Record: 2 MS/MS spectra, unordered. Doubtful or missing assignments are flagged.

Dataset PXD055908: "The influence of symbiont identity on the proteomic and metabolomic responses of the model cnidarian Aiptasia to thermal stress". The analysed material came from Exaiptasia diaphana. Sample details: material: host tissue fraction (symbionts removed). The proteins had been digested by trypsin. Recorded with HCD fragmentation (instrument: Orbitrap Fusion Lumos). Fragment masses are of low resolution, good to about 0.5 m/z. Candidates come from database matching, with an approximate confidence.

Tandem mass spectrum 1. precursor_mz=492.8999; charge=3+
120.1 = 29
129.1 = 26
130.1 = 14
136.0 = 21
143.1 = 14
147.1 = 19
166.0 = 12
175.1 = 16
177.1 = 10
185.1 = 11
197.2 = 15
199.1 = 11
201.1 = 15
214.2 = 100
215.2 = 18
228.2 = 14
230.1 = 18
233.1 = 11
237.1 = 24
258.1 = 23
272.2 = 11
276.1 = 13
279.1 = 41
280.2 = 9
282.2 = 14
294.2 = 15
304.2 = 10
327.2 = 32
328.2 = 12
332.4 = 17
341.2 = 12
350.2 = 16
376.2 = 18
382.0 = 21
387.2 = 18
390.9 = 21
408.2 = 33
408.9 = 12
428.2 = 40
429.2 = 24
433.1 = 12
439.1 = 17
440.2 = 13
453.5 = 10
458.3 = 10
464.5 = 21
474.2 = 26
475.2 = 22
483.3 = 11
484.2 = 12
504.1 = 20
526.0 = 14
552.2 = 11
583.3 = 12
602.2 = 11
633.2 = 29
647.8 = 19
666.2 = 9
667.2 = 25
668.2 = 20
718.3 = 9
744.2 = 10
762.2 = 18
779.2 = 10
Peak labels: 175.1 [y1], 230.1 [a2], 258.1 [b2], 304.2 [y2], 387.2 [b3], 433.1 [y3], 474.2 [b4], 504.1 [y4], 602.2 [b5], 633.2 [y5], 762.2 [y6]
Top candidate: (cam)-SLESQLEEAEER, moderate, 80% or SLE(cam)SQLEEAEER, very low, 10%
The site of the modification is ambiguous.

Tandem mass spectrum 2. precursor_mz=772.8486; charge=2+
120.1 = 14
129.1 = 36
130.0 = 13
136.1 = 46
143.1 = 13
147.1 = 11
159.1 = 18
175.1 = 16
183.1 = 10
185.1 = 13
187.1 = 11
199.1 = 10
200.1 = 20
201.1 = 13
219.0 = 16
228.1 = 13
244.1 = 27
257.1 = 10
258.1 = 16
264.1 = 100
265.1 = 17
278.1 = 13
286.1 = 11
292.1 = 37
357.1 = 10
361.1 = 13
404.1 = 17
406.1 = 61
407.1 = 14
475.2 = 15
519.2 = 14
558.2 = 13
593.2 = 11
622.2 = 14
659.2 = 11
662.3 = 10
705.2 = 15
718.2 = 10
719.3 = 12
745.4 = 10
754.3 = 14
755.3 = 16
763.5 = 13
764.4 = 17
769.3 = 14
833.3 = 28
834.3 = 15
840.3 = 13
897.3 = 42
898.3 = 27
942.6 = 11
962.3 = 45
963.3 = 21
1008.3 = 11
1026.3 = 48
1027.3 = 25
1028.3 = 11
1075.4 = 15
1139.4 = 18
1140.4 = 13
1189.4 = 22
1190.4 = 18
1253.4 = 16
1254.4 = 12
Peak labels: 120.1 [imm(F)], 129.1 [b1 or y1-H2O], 136.1 [imm(Y)], 147.1 [y1], 244.1 [y2], 264.1 [a2], 292.1 [b2], 404.1 [y3], 406.1 [b3], 407.1 [b3 M+1], 475.2 [y4], 519.2 [b4], 622.2 [y5], 705.2 [b6], 769.3 [y6], 840.3 [y7], 897.3 [y8], 898.3 [y8 M+1], 1008.3 [y9-H2O], 1026.3 [y9], 1027.3 [y9 M+1], 1139.4 [y10], 1140.4 [y10 M+1], 1253.4 [y11], 1254.4 [y11 M+1]
Top candidate: (cam)-AYNIEGAFM(ox)AC(cam)PK, moderate, 80%